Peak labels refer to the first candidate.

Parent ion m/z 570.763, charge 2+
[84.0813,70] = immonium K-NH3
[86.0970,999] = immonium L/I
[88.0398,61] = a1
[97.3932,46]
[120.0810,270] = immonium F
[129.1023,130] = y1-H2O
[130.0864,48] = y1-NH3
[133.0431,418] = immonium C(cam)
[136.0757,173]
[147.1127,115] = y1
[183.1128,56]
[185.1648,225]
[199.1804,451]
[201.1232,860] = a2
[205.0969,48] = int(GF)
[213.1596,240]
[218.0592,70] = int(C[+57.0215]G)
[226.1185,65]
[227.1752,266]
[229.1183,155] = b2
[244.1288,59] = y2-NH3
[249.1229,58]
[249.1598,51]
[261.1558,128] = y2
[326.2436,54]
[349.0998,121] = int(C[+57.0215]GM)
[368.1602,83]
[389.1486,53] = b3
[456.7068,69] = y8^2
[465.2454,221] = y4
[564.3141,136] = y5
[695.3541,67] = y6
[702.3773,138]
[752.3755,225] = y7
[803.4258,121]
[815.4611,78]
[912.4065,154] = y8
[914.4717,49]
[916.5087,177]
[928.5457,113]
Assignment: DLC[+57.0215]GMVGFNK (0.99)
PTMs: carbamidomethylation on C3 | Backbone bonds with an ion: 7 of 9 | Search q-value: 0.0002 | Source protein: Uncharacterized protein (PLOB_00041984, A0ABN8PDR6) | Organism: Porites lobata | Neutral mass: 1139.511 Da
Looks chimeric with: IVILGISNSPK/2 at m/z 570.85, with b2 213.1596, b3 326.2436, y7 702.3773, y8 815.4611, y9 928.5457

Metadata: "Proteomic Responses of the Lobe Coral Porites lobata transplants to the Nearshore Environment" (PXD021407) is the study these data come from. The sample comes from Porites lobata. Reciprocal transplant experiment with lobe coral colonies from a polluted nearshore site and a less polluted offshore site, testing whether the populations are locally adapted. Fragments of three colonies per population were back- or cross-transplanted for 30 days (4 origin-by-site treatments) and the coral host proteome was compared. Recorded for this sample: material: coral fragment; extract: host S9 post-mitochondrial protein fraction, tryptic digest. Cleavage enzyme: trypsin. Setup: Q Exactive, HCD.